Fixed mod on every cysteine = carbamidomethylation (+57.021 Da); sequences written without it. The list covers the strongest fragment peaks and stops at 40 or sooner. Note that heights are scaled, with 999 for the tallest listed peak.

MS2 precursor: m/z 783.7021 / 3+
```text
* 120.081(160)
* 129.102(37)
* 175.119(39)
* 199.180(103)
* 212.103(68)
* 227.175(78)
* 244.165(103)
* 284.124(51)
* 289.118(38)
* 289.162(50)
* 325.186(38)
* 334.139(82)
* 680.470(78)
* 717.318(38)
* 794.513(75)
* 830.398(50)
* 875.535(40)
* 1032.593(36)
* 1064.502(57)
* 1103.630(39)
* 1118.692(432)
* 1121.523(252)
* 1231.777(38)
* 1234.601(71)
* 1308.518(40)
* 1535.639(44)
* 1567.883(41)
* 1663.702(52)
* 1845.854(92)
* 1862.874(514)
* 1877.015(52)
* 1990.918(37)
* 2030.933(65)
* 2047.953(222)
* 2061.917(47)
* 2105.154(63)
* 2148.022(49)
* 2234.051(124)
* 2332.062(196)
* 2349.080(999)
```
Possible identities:
1) DSVGQPINVACEVQQLLGNNR + a calcium ion in place of two protons (+37.947 Da) (site open) [0.40]
2) none of these [0.60]
Fragment assignments: 175.119: y1; 284.124: b3-H2O; 289.162: y2; 325.186: PIN internal; 1308.518: b12; 1535.639: b14; 1663.702: b15; 1845.854: y16-NH3; 1862.874: y16; 1990.918: y17; 2030.933: y18-NH3; 2047.953: y18; 2234.051: y20; 2349.080: p

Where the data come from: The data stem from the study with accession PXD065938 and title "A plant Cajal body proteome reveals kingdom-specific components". Sample: Nicotiana benthamiana. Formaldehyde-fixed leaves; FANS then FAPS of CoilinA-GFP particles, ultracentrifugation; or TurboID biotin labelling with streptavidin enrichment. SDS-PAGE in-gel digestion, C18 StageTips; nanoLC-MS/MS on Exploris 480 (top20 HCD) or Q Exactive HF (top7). Sample details: material: leaf nuclear fractions and isolated Cajal bodies; extract: fluorescence-activated sorted nuclei and particles, crosslink reversed; method: label-free, Orbitrap Exploris 480, top20 HCD; pooled peak list. The protease used was trypsin. Multiply charged fragments may be listed at their singly charged m/z, since the data were charge-deconvoluted.